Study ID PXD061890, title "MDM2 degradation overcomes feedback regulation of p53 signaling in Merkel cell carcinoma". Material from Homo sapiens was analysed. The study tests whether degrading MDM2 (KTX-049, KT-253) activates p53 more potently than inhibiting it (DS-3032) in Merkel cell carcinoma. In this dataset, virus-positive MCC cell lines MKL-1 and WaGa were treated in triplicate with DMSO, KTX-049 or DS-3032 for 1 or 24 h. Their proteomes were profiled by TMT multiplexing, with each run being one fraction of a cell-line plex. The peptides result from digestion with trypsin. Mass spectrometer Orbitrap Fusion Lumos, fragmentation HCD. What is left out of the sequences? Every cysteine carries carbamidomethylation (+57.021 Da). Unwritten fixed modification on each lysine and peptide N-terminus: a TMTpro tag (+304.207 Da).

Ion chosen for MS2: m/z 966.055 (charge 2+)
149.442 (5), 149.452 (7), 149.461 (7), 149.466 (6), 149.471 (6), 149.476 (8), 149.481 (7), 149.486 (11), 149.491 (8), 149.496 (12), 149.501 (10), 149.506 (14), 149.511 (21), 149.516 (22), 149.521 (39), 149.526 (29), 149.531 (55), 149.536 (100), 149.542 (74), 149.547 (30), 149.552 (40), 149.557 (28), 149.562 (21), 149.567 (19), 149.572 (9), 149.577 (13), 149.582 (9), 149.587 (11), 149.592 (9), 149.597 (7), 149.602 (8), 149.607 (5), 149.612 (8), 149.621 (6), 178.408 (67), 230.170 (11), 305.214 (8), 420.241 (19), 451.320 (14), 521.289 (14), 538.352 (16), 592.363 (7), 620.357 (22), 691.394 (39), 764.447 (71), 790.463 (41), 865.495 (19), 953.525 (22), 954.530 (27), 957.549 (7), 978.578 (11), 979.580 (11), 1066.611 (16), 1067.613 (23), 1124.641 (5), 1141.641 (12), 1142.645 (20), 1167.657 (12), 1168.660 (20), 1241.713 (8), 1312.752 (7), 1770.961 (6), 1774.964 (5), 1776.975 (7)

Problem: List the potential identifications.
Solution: DTVAVYLTPESK
Estimated probability: 0.99
Also possible: -

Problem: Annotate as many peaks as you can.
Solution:
* 451.320 = y1
* 538.352 = y2
* 764.447 = y4
* 865.495 = y5
* 978.578 = y6
* 1141.641 = y7
* 420.241 = b1
* 521.289 = b2
* 620.357 = b3
* 691.394 = b4
* 790.463 = b5
* 953.525 = b6
* 1066.611 = b7
* 1167.657 = b8
* 592.363 = a3
* 305.214 = cleaved tag
* 954.530 = b6 13C
* 979.580 = y6 13C

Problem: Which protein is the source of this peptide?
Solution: Exocyst complex component 2 (EXOC2, Q96KP1), residues 863 to 874.

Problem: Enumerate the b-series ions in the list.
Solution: b1, b2, b3, b4, b5, b6, b7 and b8.